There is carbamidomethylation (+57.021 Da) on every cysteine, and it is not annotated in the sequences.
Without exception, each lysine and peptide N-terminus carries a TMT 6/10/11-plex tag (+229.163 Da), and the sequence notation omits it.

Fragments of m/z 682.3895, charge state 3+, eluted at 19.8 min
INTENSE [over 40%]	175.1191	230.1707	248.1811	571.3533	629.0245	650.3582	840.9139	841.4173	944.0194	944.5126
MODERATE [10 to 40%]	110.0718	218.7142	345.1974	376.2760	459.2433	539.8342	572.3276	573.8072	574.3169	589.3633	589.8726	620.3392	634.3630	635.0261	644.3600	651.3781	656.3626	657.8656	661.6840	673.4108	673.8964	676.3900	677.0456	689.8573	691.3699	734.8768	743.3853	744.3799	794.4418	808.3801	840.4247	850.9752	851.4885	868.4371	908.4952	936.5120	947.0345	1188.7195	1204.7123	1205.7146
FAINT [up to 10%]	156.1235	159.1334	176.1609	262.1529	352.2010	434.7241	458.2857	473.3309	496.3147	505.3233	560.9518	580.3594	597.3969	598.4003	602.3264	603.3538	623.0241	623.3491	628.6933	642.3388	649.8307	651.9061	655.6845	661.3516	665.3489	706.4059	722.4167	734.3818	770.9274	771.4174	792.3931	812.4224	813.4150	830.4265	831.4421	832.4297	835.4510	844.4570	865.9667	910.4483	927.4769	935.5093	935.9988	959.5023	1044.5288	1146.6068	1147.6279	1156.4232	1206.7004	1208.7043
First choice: DLGSHEVSKEEK, confident
Molecular formula: C80[13C]12H152N19[15N]3O29 | Matched intensity: 20% | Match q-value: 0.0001 | Order not shown by the fragments: G3-S4, H5-E6
Identified fragments: 110.0718 H immonium; 230.1707 whole tag; 345.1974 b1; 376.2760 y1; 434.7241 b6(2+); 458.2857 b2; 496.3147 y4(2+); 505.3233 y2; 539.8342 y5(2+); 580.3594 y6-H2O(2+); 589.3633 y6(2+); 602.3264 b4; 634.3630 y3; 676.3900 parent-H2O(3+); 706.4059 b9(2+); 722.4167 y8(2+); 770.9274 b10(2+); 794.4418 y10(2+); 835.4510 b11(2+); 850.9752 y11(2+); 868.4371 b6

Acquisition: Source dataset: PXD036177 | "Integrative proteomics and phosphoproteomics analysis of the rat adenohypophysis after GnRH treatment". The sample originates from Rattus norvegicus. Sample details: material: adenohypophysis; multiplexed conditions: negative control and GnRH (gonadorelin) treated. For digestion, trypsin was used. MS2 spectra: HCD, acquired on Q Exactive HF.